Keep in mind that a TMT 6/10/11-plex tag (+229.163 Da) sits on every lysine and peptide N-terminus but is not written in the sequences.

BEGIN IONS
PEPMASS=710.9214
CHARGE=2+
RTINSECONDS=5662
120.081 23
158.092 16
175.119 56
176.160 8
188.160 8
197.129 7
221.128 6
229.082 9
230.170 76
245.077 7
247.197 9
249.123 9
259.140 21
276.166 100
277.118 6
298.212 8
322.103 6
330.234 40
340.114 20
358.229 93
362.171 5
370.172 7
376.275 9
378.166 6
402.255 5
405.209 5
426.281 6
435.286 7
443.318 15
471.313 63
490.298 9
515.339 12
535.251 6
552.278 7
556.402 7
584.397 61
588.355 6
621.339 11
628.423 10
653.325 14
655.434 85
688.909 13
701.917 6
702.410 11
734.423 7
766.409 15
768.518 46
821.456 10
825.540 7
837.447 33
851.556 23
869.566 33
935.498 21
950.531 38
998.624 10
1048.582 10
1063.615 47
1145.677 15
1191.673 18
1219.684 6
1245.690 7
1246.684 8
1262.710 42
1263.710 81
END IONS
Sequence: QLLALTFETR, probability 0.99
Chemical formula: C62[13C]4H110N15[15N]O18
Mass error: -0.4 ppm
Cleavages seen: 9 of 9
Protein: alanine transaminase (Alat, Q9VYD9)
Residues: 164-173
Observed mass: 1419.828 Da
Order not shown by the fragments: none
Assignments:
120.08 → Imm-F
158.09 → y1-NH3
175.12 → y1
221.13 → int. TF-CO
230.17 → cleaved tag
249.12 → int. TF
259.14 → y2-NH3
276.17 → y2
277.12 → int. FE
298.21 → int. LLA
330.23 → a1
358.23 → b1
378.17 → int. TFE
405.21 → y3
443.32 → a2
471.31 → b2
535.25 → y4-NH3
552.28 → y4
556.40 → a3
584.40 → b3
653.33 → y5
655.43 → b4
701.92 → precursor-H2O^2+
702.41 → precursor-NH3^2+
766.41 → y6
768.52 → b5
837.45 → y7
851.56 → b6-H2O
869.57 → b6
950.53 → y8
998.62 → b7-H2O
1063.62 → y9
1145.68 → b8

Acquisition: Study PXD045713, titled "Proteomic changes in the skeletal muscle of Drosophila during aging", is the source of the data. Organism: Drosophila melanogaster. Sample details: run type: fraction series; strain: w1118; material: thorax (skeletal muscle), male; mixed conditions: age 1 week and 8 weeks; fraction: 14. Digestion enzyme: trypsin. Note that the data were acquired on Orbitrap Fusion with HCD fragmentation.